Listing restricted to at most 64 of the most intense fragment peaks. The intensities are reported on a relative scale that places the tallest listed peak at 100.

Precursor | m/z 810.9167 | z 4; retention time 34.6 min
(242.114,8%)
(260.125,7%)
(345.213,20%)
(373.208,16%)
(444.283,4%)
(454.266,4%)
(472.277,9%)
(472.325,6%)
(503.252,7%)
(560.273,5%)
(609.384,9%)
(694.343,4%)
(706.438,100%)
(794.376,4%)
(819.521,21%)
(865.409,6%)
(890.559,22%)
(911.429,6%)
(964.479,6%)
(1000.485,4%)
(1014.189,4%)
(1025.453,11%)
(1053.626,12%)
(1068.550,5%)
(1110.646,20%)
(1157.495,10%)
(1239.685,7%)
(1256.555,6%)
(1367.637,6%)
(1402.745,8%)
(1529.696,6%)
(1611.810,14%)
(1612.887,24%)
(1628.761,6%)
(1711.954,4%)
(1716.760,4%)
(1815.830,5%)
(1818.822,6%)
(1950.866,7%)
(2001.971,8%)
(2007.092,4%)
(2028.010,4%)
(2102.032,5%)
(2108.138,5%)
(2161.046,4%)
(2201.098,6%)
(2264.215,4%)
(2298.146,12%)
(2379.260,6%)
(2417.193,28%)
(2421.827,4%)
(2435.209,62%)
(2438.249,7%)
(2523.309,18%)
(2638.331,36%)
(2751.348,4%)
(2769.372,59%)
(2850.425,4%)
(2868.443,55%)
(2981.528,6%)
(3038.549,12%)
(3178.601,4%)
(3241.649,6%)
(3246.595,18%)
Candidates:
1. TTGIVMDSGDGVTH[+57.0215]TVPIYEGYALPHAILR (confidence 0.65)
2. other (confidence 0.35)
Observed mass: 3239.638 Da
Ions assigned:
- 242.114: b3-H2O
- 260.125: b3
- 345.213: y6-NH3++
- 373.208: b4
- 444.283: a5
- 454.266: b5-H2O
- 472.277: b5
- 472.325: y4
- 503.252: internal PIYE
- 560.273: internal PIYEG
- 609.384: y5
- 706.438: y6
- 819.521: y7
- 890.559: y8
- 1053.626: y9
- 1110.646: y10
- 1239.685: y11
- 1402.745: y12
- 1529.696: b15
- 1612.887: y14
- 1628.761: b16
- 1711.954: y15
- 2001.971: b19
- 2007.092: y17
- 2108.138: y18
- 2264.215: y20
- 2379.260: y21
- 2523.309: y23
- 2638.331: y24
- 2850.425: y26-H2O
- 2868.443: y26
- 2981.528: y27
- 3038.549: y28

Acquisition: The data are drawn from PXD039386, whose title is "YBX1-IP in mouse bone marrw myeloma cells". The sample analysed here came from Mus musculus. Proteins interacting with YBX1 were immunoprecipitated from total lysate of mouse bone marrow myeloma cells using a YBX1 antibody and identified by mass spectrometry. Sample details: material: bone marrow myeloma cells; treatment: immunoprecipitation with anti-YBX1 antibody; extract: YBX1 immunoprecipitate, in-gel trypsin digest. Peptides were produced with trypsin as the protease. Fragmentation was carried out by CID, with Q Exactive HF as the instrument.